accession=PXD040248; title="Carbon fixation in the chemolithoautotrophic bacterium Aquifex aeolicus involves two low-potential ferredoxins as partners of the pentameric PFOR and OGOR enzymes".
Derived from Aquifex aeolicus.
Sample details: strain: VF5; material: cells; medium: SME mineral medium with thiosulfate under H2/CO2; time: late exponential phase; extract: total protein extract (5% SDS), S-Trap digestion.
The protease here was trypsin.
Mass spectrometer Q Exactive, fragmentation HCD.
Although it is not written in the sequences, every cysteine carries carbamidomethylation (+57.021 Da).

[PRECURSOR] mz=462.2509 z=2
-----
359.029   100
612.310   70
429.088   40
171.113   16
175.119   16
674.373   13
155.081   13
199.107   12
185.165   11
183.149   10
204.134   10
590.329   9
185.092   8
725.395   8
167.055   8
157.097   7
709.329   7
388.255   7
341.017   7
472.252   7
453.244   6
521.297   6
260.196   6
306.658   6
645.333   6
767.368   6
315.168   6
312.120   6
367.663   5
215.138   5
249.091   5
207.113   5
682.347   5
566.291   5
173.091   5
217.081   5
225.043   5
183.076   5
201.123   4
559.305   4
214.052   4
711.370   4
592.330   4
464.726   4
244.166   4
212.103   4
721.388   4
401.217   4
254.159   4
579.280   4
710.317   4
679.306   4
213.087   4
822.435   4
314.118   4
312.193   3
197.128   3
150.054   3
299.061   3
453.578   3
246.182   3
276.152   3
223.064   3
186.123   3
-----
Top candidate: TPIPNPER
Posterior probability: 95%
Formula: C40H66N12O13; Backbone bonds with an ion: 5 of 7; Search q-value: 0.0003; Protein's organism: Aquifex aeolicus; Stretches of unproven order: P4-N5, P6-E7
Explained peaks:
-----
359.029   100 ?
612.310   70 y5
429.088   40 ?
171.113   16 a2
175.119   16 y1
674.373   13 ?
155.081   13 ?
199.107   12 b2
185.165   11 ?
183.149   10 ?
204.134   10 ?
590.329   9 ?
185.092   8 ?
725.395   8 y6
167.055   8 ?
157.097   7 ?
709.329   7 ?
388.255   7 ?
341.017   7 ?
472.252   7 ?
453.244   6 p-H2O 2+
521.297   6 ?
260.196   6 ?
306.658   6 y5 2+
645.333   6 ?
767.368   6 ?
315.168   6 ?
312.120   6 ?
367.663   5 ?
215.138   5 ?
249.091   5 ?
207.113   5 ?
682.347   5 ?
566.291   5 ?
173.091   5 ?
217.081   5 ?
225.043   5 ?
183.076   5 ?
201.123   4 ?
559.305   4 ?
214.052   4 ?
711.370   4 ?
592.330   4 ?
464.726   4 ?
244.166   4 ?
212.103   4 ?
721.388   4 ?
401.217   4 y3
254.159   4 ?
579.280   4 ?
710.317   4 ?
679.306   4 ?
213.087   4 ?
822.435   4 y7
314.118   4 ?
312.193   3 b3
197.128   3 ?
150.054   3 ?
299.061   3 ?
453.578   3 ?
246.182   3 ?
276.152   3 ?
223.064   3 ?
186.123   3 ?
-----